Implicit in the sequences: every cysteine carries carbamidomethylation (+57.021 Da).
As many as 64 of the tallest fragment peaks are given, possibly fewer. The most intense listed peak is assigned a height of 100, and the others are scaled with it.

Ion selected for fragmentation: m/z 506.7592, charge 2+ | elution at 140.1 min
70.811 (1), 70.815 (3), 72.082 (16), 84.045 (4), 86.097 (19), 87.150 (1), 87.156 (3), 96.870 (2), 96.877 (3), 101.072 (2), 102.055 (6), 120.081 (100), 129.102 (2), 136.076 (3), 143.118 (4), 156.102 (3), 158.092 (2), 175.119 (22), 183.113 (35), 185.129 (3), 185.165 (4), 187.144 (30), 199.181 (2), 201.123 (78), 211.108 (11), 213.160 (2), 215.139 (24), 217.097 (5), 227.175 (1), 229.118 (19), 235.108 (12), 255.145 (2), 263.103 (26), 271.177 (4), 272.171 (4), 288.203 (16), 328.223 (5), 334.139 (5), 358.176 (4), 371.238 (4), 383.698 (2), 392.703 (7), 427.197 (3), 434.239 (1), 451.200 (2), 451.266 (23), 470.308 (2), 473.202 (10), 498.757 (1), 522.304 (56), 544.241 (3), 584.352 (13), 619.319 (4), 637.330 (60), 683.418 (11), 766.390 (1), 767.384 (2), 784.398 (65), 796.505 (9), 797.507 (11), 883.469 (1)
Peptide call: EVFDAYLR
Conf.: almost certain
Mods: none
Elemental formula: C47H69N11O14
Mass error: +1.3 ppm
Bonds covered: 7 of 7
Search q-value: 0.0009
Fragment matches: 120.081 = immonium F, 201.123 = a2, 784.398 = y6, 637.330 = y5, 522.304 = y4, 263.103 = int FD, 451.266 = y3, 175.119 = y1, 229.118 = b2, 86.097 = immonium L/I, 72.082 = immonium V, 288.203 = y2, 235.108 = int AY, 211.108 = b2-H2O, 473.202 = b4-H2O, 392.703 = y6^2, 102.055 = a1, 334.139 = int FDA, 358.176 = b3-H2O, 619.319 = y5-H2O, 271.177 = y2-NH3, 84.045 = immonium E-H2O, 136.076 = immonium Y, 544.241 = b5-H2O, 158.092 = y1-NH3, 383.698 = y6-H2O^2, 766.390 = y6-H2O, 434.239 = y3-NH3, 883.469 = y7
Apparently also in the isolation window: TLLVNVVPR [z=2] - 215.139 = b2, 272.171 = y2, 328.223 = b3, 371.238 = y3, 470.308 = y4, 584.352 = y5, 683.418 = y6, 796.505 = y7

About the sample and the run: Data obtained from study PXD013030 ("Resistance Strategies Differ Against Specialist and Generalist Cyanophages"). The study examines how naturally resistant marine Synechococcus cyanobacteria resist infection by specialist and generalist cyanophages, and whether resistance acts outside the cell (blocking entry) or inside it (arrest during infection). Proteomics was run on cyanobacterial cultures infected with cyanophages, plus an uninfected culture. Experimental condition: organism: Synechococcus; treatment: cyanophage infection. The protein sample was treated with trypsin for digestion. Acquisition: HCD on Q Exactive.